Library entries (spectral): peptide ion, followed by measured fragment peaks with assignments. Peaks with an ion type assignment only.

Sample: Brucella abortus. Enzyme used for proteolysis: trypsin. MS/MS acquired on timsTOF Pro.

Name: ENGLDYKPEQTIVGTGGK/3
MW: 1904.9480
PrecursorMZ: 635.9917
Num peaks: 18
283.1068 10 b3-H2O
366.7204 8 y8++
396.1840 8 b4-H2O
419.2248 40 y5
511.2168 8 b5-H2O
518.2936 89 y6
535.2833 9 y11-NH3++
543.7841 11 y11++
607.8433 22 y12++
631.3718 20 y7
674.2755 10 b6-H2O
732.4235 40 y8
1086.5931 18 y11
1257.5760 20 b11-H2O
1377.7313 52 y13
1492.7667 100 y14
1662.8678 97 y16
1905.9517 34 parent
Confidence: 99%

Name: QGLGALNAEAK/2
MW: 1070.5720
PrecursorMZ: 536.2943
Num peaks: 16
282.1429 10 b3-NH3
299.1687 7 b3
339.1648 22 b4-NH3
347.1929 14 y3
410.1996 23 b5-NH3
418.2310 13 y4
427.2308 8 b5
532.2737 48 y5
636.3515 32 b7-H2O
645.3563 57 y6
708.3724 14 b8-NH3
716.3965 29 y7
773.4151 100 y8
836.4247 8 b9-H2O
886.5055 9 y9
943.5306 11 y10
Confidence: 99%

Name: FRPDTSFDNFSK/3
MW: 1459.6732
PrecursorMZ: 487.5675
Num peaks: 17
287.1512 25 b2-NH3
300.1471 23 b5-H2O++
304.1752 19 b2
314.1333 13 internal-PDT
343.6686 20 b6-H2O++
377.1446 26 internal-FDN
379.1819 15 y6++
381.2136 20 y3
426.2115 16 b7++
495.2550 20 y4
516.2570 100 b4
599.3010 52 b5-H2O
610.2839 96 y5
617.3073 34 b5
686.3225 36 b6-H2O
704.3370 33 b6
757.3535 78 y6
Confidence: 99%

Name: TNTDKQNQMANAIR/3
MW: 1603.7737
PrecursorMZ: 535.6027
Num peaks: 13
216.0994 7 b2
473.2857 46 y4
529.5927 15 parent-H2O+++
544.3215 100 y5
587.3118 17 y10++
644.8229 20 y11++
675.3583 54 y6
695.3470 12 y12++
900.4365 7 y8-NH3
912.4072 10 b8-H2O
917.4551 8 y8
1045.5151 6 y9
1372.6702 19 y12-NH3
Confidence: 99%